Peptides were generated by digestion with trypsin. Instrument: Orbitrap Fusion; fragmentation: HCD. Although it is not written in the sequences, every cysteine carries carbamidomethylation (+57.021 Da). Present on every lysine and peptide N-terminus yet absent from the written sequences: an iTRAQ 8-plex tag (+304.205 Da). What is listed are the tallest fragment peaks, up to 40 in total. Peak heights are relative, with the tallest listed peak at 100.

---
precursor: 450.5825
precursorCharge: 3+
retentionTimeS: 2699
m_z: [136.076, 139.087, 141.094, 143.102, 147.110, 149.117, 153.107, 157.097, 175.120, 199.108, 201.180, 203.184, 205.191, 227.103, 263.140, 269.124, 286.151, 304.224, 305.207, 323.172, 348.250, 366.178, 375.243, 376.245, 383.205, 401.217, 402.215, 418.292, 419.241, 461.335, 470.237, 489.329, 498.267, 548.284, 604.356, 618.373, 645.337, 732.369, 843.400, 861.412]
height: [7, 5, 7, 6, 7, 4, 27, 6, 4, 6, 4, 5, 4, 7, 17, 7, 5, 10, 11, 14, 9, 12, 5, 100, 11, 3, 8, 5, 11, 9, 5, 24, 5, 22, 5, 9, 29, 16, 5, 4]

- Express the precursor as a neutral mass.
  1348.726 Da, where the mass equals 3 times (m/z − 1.00728).

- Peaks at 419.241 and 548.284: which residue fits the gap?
  They sit 129.043 apart, and that matches glutamate (E) (residue mass 129.043).

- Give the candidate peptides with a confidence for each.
  * ALESPERPF [secure, 99%]

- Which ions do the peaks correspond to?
  199.11 [int. PE-CO], 227.10 [int. PE], 263.14 [y2], 286.15 [int. ER], 323.17 [y5++], 383.21 [int. PER], 402.22 [y3-NH3], 419.24 [y3], 461.34 [a2], 470.24 [int. SPER], 489.33 [b2], 548.28 [y4], 618.37 [b3], 645.34 [y5], 732.37 [y6], 843.40 [y7-H2O], 861.41 [y7]